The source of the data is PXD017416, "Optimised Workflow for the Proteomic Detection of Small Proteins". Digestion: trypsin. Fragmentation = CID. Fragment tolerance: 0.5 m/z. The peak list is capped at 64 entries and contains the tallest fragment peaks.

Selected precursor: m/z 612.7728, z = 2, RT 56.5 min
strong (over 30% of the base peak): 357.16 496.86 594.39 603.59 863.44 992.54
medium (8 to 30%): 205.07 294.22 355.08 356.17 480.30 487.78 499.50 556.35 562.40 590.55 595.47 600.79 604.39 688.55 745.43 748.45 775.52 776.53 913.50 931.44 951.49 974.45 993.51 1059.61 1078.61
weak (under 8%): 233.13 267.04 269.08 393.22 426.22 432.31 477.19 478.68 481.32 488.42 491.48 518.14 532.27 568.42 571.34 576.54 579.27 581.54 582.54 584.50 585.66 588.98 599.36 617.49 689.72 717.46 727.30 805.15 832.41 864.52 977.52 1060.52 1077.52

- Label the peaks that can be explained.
  294.22 (y2 +FK), 393.22 (y3 +V), 480.30 (y4 +S), 617.49 (y5 +H), 748.45 (y6 +M), 863.44 (y7 +D), 432.31 (y7^2+), 992.54 (y8 +E), 496.86 (y8^2+), 562.40 (y9^2+ +M), 233.13 (b2 +TM), 477.19 (b4 +ED), 745.43 (b6 +MH), 832.41 (b7 +S), 931.44 (b8 +V), 1078.61 (b9 +F), 599.36 (y5-H2O), 974.45 (y8-H2O), 487.78 (y8-H2O^2+), 727.30 (b6-H2O), 913.50 (b8-H2O), 205.07 (a2), 603.59 (precursor-H2O^2+), 481.32 (y4 iso1), 864.52 (y7 iso1), 993.51 (y8 iso1)

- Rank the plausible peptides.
  1. TMEDMHSVFK - 0.99

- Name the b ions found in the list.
  b2, b4, b6, b7, b8 and b9.

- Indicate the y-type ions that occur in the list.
  y2, y3, y4, y5, y6, y7, y8 and y9.